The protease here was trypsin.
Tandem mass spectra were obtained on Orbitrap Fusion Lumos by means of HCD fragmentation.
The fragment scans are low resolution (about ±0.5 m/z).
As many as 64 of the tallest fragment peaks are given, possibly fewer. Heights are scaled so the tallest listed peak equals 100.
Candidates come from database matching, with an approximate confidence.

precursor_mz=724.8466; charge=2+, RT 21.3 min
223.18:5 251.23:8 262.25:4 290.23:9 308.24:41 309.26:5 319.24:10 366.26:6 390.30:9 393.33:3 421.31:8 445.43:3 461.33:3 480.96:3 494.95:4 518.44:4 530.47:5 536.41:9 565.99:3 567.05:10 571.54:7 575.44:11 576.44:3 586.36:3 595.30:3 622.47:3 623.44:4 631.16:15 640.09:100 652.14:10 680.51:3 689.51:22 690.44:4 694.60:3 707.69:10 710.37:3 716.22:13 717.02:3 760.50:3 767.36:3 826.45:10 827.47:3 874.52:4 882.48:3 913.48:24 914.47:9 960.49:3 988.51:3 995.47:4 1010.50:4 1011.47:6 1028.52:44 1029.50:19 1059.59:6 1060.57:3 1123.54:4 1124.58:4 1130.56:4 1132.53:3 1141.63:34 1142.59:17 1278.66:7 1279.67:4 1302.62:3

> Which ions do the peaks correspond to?
y2	262.25
b3-H2O	290.23
b3	308.24
y3	319.24
y4	390.30
a4	393.33
b4	421.31
y5	461.33
b5	536.41
y12++	571.54
y7	575.44
y7 iso1	576.44
a6	595.30
b6	623.44
y13++	640.09
b14++	652.14
y8 or y14++	689.51
prec-H2O++	716.22
b7	760.50
y9	826.45
y9 iso1	827.47
b8	874.52
y10	913.48
a10	960.49
b10	988.51
y11-H2O	1010.50
y11-NH3	1011.47
y11	1028.52
y11 iso1	1029.50
b11	1059.59
b11 iso1	1060.57
y12-H2O	1123.54
y12-NH3	1124.58
b12	1130.56
y12	1141.63
y12 iso1	1142.59
y13	1278.66
y13 iso1	1279.67
b14	1302.62

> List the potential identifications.
AVHLDSHNGGAAGDK - confident

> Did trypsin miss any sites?
None present.

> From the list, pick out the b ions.
b3, b4, b5, b6, b7, b8, b10, b11, b12 and b14.

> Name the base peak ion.
The peak at m/z 640.09 is y13++: the last 13 residues (HLDSHNGGAAGDK), charge 2+.

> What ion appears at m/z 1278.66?
The peak at m/z 1278.66 is y13: the last 13 residues (HLDSHNGGAAGDK), charge 1+.